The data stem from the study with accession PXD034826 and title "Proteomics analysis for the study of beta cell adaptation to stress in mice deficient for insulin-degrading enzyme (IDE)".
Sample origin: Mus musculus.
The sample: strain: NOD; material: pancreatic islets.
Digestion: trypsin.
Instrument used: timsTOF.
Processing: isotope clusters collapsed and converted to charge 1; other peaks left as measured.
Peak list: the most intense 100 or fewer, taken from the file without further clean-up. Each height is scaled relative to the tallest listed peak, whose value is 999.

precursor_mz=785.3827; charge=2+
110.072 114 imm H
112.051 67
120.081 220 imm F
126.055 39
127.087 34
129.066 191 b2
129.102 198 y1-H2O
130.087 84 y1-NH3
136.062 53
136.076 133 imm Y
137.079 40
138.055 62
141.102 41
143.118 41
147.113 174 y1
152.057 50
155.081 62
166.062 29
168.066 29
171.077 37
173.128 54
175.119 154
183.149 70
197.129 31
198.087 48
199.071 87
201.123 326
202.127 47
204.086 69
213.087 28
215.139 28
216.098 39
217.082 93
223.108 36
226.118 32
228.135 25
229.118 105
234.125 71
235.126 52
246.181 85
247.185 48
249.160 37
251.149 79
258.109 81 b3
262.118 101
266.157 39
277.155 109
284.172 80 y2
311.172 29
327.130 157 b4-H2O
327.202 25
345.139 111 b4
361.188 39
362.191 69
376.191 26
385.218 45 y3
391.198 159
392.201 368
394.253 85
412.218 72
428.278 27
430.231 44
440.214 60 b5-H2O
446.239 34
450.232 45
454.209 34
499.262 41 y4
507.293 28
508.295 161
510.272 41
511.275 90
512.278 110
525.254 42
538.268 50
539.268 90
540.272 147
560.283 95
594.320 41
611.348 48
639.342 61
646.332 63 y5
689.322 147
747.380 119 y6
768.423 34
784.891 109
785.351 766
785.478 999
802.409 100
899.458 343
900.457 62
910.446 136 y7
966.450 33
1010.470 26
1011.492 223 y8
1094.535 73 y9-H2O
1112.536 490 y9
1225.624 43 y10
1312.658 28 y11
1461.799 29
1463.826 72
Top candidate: GAESITTYTFNTHK (0.99)
Modified residues: none
Elemental formula: C69H104N18O24
Error: +2.4 ppm
Explained intensity: 28%
Bond coverage: 12 of 13
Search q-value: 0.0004
Source protein: Centromere protein V (Cenpv, Q9CXS4)
Position in protein: 174-187
Observed mass: 1568.751 Da
Residues the ladder does not order: G1-A2